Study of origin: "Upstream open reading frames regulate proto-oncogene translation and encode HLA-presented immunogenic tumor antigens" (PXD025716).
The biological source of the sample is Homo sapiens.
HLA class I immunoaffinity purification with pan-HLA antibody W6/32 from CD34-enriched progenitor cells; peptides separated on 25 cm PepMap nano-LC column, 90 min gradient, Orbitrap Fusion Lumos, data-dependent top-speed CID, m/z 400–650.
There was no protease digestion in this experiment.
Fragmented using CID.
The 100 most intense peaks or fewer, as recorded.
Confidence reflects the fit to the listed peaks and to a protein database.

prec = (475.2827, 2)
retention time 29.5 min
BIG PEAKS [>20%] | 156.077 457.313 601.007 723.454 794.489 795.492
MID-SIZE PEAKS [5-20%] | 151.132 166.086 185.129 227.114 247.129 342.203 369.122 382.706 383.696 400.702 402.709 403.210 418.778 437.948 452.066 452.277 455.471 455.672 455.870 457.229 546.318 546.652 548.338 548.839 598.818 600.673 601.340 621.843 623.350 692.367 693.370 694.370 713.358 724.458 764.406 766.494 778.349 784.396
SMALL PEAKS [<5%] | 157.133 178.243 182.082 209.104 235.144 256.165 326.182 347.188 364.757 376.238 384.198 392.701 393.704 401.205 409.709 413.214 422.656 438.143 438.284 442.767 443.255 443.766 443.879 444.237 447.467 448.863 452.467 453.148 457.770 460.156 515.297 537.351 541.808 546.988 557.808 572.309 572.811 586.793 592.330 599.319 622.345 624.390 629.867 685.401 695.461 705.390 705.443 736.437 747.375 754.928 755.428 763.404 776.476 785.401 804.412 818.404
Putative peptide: GRLPLSVAH
Assignment confidence: almost certain, 99%
Formula: C42H72N14O11
Calculated mass: 948.5505 Da
Error: +0.4 ppm
Explained intensity: 32%
Bonds covered: 6 of 8
Organism: Homo sapiens
Neutral mass: 948.551 Da
What each peak is:
156.077	y1
209.104	y2-H2O
227.114	y2
326.182	y3
413.214	y4
537.351	b5
623.350	y6
695.461	a7
705.443	b7-H2O
723.454	b7
724.458	b7 isotope
736.437	y7
766.494	a8
776.476	b8-H2O
794.489	b8
795.492	b8 isotope